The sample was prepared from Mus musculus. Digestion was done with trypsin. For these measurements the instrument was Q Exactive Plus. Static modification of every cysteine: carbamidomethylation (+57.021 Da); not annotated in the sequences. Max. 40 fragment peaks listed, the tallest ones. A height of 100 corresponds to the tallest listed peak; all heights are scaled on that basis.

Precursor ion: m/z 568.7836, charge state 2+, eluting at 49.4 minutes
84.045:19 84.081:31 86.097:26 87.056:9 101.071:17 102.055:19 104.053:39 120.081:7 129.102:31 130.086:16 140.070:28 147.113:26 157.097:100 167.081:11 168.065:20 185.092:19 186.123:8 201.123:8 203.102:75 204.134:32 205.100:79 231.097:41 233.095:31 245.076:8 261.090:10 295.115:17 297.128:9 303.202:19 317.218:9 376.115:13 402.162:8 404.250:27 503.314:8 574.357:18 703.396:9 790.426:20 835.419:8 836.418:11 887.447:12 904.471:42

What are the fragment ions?
  147.11 y1 +K
  317.22 y3 +GL
  404.25 y4 +S
  503.31 y5 +V
  574.36 y6 +A
  703.40 y7 +E
  790.43 y8 +S
  904.47 y9 +N
  233.10 b2 +TM
  129.10 y1-H2O
  130.09 y1-NH3
  887.45 y9-NH3
  205.10 a2
  402.16 NSEA internal
  84.05 Imm-E-H2O
  84.08 Imm-K-NH3
  86.10 Imm-L/I
  87.06 Imm-N
  102.06 Imm-E
  104.05 Imm-M

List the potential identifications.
{"TMNSEAVSGLK": "98%"}

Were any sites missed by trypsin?
There are none.

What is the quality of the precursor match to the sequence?
We calculate m/z 568.7844, so the error is -1.5 ppm.